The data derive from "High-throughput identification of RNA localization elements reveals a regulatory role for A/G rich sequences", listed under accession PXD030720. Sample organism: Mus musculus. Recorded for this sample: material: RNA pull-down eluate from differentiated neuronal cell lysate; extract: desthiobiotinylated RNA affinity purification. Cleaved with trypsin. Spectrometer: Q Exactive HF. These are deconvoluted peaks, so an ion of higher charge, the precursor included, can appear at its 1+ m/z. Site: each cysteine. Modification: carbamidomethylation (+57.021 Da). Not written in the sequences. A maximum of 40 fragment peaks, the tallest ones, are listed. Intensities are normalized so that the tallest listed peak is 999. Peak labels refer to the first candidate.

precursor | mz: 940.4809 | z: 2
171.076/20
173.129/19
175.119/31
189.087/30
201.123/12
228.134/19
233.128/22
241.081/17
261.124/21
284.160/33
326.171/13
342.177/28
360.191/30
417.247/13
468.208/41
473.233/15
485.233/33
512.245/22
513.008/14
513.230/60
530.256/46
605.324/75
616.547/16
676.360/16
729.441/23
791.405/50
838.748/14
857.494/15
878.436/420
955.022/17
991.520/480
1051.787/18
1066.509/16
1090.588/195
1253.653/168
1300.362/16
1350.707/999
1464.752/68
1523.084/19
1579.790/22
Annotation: 175.119: y1 | 417.247: y3 | 605.324: y5 | 791.405: y6 | 878.436: y7 | 991.520: y8 | 1090.588: y9 | 1253.653: y10 | 1350.707: y11 | 1464.752: y12 | 189.087: b2 | 530.256: b5 | 171.076: b2-H2O | 284.160: b3-H2O | 512.245: b5-H2O | 513.230: b5-NH3 | 173.129: int SL-CO | 201.123: int SL | 228.134: int LN | 233.128: int PY-CO | 261.124: int PY | 342.177: int LNN | 360.191: int PYV
Best match: TSLNNPYVISWSTLER [99%]
Monoisotopic mass: 1878.9476 Da
Precursor mass error: -0.2 ppm
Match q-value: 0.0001
Source protein: Ribonuclease P protein subunit p38 (Rpp38, Q80UU2)